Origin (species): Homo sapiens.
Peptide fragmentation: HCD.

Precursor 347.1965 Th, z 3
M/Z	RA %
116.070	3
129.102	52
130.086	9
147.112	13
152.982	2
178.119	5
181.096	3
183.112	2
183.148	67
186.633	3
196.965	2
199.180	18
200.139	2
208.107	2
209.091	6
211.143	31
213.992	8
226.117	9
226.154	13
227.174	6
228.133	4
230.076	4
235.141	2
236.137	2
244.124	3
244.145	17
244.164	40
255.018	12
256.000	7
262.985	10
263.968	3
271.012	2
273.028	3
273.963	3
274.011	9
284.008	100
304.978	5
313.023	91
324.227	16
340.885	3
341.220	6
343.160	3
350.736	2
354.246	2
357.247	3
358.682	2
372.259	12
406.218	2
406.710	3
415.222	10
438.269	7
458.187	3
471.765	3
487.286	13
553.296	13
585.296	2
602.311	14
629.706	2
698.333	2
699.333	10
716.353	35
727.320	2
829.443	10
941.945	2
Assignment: PILNDDKPK [99%]
Modified residues: none | Formula: C46H78N12O15 | Monoisotopic mass: 1038.5710 Da | Mass error: -3.2 ppm | Share of listed intensity explained: 60% | Source protein: Acetyl-coenzyme A thioesterase (ACOT12, Q8WYK0) | Measured neutral mass: 1038.568 Da | Residues whose order the peaks leave open: none
Marked peaks:
y1-H2O: 129.102
y1-NH3: 130.086
y1: 147.112
y3-NH3^2: 178.119
a2: 183.148
y3^2: 186.633
int. IL-CO: 199.180
int. LN-CO: 200.139
b2: 211.143
y2-H2O: 226.154
int. IL: 227.174
int. LN: 228.133
int. ND: 230.076
y4-H2O^2: 235.141
y4^2: 244.145
y2: 244.164
b3: 324.227
int. ILN: 341.220
int. LND: 343.160
y3-H2O: 354.246
y6^2: 358.682
y3: 372.259
y7-H2O^2: 406.218
y7-NH3^2: 406.710
y7^2: 415.222
b4: 438.269
int. LNDD: 458.187
y8^2: 471.765
y4: 487.286
b5: 553.296
y5: 602.311
y6-NH3: 699.333
y6: 716.353
y7: 829.443